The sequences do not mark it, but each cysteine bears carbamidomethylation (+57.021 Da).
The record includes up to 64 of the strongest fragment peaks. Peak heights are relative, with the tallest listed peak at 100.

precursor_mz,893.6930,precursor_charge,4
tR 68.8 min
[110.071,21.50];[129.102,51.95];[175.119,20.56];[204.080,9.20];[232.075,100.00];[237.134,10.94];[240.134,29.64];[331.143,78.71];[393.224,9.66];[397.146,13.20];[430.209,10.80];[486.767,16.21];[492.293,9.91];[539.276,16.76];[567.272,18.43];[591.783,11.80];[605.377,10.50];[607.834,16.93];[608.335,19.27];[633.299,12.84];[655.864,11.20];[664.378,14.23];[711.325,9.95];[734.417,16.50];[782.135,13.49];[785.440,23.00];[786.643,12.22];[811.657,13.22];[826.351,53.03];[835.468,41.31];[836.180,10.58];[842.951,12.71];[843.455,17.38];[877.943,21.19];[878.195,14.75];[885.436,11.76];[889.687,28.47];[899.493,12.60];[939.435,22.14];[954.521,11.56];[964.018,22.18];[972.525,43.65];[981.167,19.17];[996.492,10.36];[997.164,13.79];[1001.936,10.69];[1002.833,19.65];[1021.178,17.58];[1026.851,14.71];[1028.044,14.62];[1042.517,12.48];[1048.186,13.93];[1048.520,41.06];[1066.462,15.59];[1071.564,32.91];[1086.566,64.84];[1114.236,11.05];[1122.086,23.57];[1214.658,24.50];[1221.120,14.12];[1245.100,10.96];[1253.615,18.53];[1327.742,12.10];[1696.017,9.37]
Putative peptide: ACVVHGSDLKDM[Oxidation]TSEQLDEILKNHTEIVFAR
Conf.: very strong, 99%
PTMs: oxidation on M12
Calculated mass: 3570.7447 Da
Precursor mass error: -0.5 ppm
Bonds covered: 25 of 30
From protein: Sodium/potassium-transporting ATPase subunit alpha-2 (ATP1A2, P50993)
Residues: 659-689
Species: Homo sapiens
Observed mass: 3570.743 Da
Fragment annotation: 110.071 immonium H, 175.119 y1, 204.080 a2, 232.075 b2, 237.134 int. VH, 331.143 b3, 393.224 y3, 397.146 int. HGSD, 430.209 b4, 486.767 y8^2+, 492.293 y4, 539.276 a5, 567.272 b5, 591.783 b11^2+, 605.377 y5, 607.834 y10^2+, 608.335 y10^2+ iso1, 655.864 y11-NH3^2+, 664.378 y11^2+, 711.325 b7, 734.417 y6, 785.440 y13^2+, 826.351 b8, 835.468 y7, 842.951 y14^2+, 843.455 y14^2+ iso1, 899.493 y15^2+, 939.435 b9, 954.521 y8-H2O, 972.525 y8, 1001.936 b18^2+, 1028.044 y17^2+, 1048.186 y27^3+, 1048.520 y27^3+ iso1, 1066.462 b19^2+, 1071.564 y18^2+, 1086.566 y9, 1114.236 y29^3+, 1122.086 y19^2+, 1214.658 y10, 1327.742 y11

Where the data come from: Sample species: Homo sapiens. Recorded for this sample: clinical group: histologically normal; time: adult; material: frontal cortex; extract: basic reversed-phase peptide fractionation; method: basic reversed-phase fractionation, LTQ Orbitrap Elite; fraction: 03. The enzyme used for digestion was trypsin. Fragmentation method: HCD.